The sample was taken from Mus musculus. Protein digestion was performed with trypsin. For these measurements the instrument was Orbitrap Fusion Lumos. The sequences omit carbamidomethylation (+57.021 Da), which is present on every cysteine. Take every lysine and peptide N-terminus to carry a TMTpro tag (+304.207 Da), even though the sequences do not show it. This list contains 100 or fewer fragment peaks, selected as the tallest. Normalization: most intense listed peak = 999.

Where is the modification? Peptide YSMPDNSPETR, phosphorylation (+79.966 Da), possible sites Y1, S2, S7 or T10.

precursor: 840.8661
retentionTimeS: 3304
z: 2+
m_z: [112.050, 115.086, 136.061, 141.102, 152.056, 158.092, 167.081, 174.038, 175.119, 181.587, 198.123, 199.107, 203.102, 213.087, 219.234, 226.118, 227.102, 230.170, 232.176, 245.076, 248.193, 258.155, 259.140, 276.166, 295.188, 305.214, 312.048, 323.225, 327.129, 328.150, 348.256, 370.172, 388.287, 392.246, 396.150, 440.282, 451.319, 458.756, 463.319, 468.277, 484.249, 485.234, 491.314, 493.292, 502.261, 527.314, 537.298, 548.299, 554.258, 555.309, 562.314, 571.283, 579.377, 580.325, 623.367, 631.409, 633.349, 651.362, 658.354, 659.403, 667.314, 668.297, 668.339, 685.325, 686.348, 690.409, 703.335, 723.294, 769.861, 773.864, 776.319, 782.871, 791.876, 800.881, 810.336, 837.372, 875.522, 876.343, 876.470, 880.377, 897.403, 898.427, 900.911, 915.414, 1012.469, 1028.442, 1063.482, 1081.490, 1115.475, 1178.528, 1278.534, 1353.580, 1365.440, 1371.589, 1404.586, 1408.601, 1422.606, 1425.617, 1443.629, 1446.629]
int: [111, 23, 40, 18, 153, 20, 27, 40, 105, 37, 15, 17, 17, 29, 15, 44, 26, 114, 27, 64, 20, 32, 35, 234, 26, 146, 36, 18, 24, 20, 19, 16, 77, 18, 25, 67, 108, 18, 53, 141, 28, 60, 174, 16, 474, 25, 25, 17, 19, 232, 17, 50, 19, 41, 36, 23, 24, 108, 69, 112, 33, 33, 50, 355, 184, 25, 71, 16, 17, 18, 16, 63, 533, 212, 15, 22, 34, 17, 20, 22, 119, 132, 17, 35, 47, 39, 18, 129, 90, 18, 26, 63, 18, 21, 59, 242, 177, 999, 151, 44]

S7, not T10, is consistent with y(2) at 276.166 and y(4) at 502.261. Take b(2) at 555.309, b(3) at 686.348 and b(5) at 898.427: this evidence fits S7 and not S2. b(1) at 468.277, b(2) at 555.309 and b(3) at 686.348: consistent with S7, not with Y1. S7 carries the modification: YSMPDNS[Phospho]PETR.

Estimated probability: 99%
Fragment annotation: 158.092 is y(1)-17, 175.119 is y(1), 199.107 is internal PE-28, 213.087 is internal PD, 227.102 is internal PE, 258.155 is y(2)-18, 259.140 is y(2)-17, 276.166 is y(2), 305.214 is cleaved tag, 327.129 is internal PDN, 328.150 is internal PET, 440.282 is a(1), 468.277 is b(1), 484.249 is y(4)-18, 485.234 is y(4)-17, 502.261 is y(4), 527.314 is a(2), 537.298 is b(2)-18, 555.309 is b(2), 571.283 is y(5)-98, 658.354 is a(3), 668.339 is b(3)-18, 685.325 is y(6)-98, 686.348 is b(3), 791.876 is prec-98^2, 897.403 is y(8)-98, 898.427 is b(5), 1012.469 is b(6), 1028.442 is y(9)-98, 1081.490 is b(7)-98, 1115.475 is y(10)-98